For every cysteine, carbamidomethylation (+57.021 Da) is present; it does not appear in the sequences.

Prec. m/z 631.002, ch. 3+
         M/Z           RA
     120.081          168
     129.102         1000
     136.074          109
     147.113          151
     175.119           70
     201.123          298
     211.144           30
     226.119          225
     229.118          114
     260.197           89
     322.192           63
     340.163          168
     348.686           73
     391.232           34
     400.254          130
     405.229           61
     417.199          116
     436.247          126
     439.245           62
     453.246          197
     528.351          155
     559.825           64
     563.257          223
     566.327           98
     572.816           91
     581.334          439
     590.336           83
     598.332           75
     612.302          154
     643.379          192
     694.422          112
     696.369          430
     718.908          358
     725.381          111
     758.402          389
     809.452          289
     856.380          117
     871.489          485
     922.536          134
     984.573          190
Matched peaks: 129.102 is y1-H2O; 147.113 is y1; 201.123 is a2; 226.119 is PQ internal; 229.118 is b2; 260.197 is y2; 322.192 is y6-H3PO4^2; 340.163 is PQN internal; 348.686 is b6^2; 400.254 is y4-H3PO4; 405.229 is b7^2; 436.247 is y8-H3PO4^2; 453.246 is PQNL internal; 528.351 is y5-H3PO4; 566.327 is PQNLL internal; 643.379 is y6-H3PO4; 696.369 is b6; 718.908 is y13-H3PO4^2; 758.402 is y7-H3PO4; 809.452 is b7; 856.380 is y7; 871.489 is y8-H3PO4; 922.536 is b8; 984.573 is y9-H3PO4
Leading candidate: DLKPQNLLIDDKGT(ph)IK (confidence 99%)
Formula: C80H140N21O29P | Matched intensity: 74% | Bond coverage: 7 of 15 | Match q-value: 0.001 | Organism: Homo sapiens | Precursor neutral mass: 1889.984 Da | Residues the ladder does not order: D1-L2, K3-N6, D10-T14

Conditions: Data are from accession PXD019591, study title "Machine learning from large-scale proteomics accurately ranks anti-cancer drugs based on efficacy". Organism: Homo sapiens. Recorded for this sample: material: cancer cell line. Cleavage enzyme: trypsin. Note that the instrument was Q Exactive Plus.